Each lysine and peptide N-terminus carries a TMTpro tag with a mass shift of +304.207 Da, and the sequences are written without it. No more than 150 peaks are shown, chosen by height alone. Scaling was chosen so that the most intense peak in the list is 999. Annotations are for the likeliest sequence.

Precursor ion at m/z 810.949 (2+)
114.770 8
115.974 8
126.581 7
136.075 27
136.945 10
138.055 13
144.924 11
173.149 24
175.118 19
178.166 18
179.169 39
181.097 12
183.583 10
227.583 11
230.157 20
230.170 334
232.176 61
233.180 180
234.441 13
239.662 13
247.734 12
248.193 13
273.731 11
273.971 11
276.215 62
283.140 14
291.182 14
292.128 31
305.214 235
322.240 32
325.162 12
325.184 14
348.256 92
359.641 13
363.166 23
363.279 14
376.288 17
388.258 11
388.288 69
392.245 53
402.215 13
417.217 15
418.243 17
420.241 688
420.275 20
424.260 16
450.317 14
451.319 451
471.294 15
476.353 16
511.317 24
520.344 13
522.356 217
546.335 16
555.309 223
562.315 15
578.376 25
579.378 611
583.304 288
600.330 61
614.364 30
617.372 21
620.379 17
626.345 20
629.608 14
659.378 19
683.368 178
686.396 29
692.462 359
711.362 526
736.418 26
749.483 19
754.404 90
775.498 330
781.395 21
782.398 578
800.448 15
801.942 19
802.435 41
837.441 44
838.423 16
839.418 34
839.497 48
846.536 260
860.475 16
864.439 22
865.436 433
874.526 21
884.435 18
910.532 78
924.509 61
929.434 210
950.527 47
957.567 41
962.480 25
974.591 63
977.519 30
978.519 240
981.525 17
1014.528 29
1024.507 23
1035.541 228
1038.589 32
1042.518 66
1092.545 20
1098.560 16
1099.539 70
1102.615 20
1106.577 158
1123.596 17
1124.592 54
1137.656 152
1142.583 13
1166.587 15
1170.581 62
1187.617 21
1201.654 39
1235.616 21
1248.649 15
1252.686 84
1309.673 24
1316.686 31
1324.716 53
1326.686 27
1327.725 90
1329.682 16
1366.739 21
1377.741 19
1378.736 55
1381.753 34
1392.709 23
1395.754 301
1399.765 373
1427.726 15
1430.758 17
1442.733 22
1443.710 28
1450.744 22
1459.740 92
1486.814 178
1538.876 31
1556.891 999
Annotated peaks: 451.319 y1 +K | 522.356 y2 +A | 579.378 y3 +G | 692.462 y4 +L | 839.497 y5 +M(ox) | 910.532 y6 +A | 1038.589 y7 +Q | 1201.654 y8 +Y | 420.241 b1 +D | 583.304 b2 +Y | 711.362 b3 +Q | 782.398 b4 +A | 929.434 b5 +M(ox) | 1042.518 b6 +L | 1099.539 b7 +G | 1170.581 b8 +A | 775.498 y5-CH4SO | 846.536 y6-CH4SO | 974.591 y7-CH4SO | 1137.656 y8-CH4SO | 865.436 b5-CH4SO | 978.519 b6-CH4SO | 1024.507 b6-H2O | 1035.541 b7-CH4SO | 1106.577 b8-CH4SO | 392.245 a1 | 555.309 a2 | 683.368 a3 | 754.404 a4 | 1014.528 a6 | 1142.583 a8 | 801.942 precursor-H2O(2+) | 802.435 precursor-NH3(2+) | 292.128 int(YQ) | 363.166 int(YQA) | 136.075 imm Y | 305.214 tag ion
Suggested sequence: DYQAM(ox)LGAK (confident, 99%)
Bond coverage: 8 of 8 | Species: Mus musculus | Precursor neutral mass: 1619.883 Da | Order not shown by the fragments: none

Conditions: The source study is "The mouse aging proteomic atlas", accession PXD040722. Organism(s): Mus musculus. Conditions of this sample: strain: C57BL/6J; genotype: wild type; mixed in run: ages 6, 15, 24 and 30 months. The enzyme used for digestion was trypsin. Spectra were acquired on Orbitrap Fusion Lumos.